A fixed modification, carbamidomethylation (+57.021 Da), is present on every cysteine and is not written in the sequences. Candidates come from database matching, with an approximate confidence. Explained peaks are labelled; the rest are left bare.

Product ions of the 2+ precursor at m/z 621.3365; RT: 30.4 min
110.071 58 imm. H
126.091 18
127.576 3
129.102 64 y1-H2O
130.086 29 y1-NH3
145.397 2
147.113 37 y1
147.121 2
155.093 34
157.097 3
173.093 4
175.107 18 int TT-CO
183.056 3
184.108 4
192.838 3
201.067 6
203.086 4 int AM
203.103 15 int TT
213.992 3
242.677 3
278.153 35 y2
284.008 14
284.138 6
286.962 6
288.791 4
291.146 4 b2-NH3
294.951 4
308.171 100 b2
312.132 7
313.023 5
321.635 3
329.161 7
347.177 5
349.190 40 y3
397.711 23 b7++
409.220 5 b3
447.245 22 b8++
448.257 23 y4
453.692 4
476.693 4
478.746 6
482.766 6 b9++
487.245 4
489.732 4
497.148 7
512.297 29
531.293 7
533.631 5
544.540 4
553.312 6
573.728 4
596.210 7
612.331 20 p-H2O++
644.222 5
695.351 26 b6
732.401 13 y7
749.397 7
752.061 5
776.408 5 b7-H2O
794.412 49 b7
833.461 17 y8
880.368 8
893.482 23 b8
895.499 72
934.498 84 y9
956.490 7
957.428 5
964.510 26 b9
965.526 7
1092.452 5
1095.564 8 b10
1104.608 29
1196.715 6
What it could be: {"(+42.01)-HKTTGQVVAMK": "90%", "HK(+42.01)TTGQVVAMK": "5%"}
The doubt is over which residue is modified.
Molecular formula: C53H92N16O16S
Calculated mass: 1240.6598 Da
Error: -1.1 ppm
Explained intensity: 66%
Bond coverage: 8 of 10
Protein: Cyclin-dependent kinase 1 (CDK1, P06493)
Position in protein: 23-33
Neutral mass: 1240.658 Da
Order not shown by the fragments: H1-K2, G5-Q6

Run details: Species: Homo sapiens. Proteins were subjected to digestion with trypsin. Fragmented by HCD.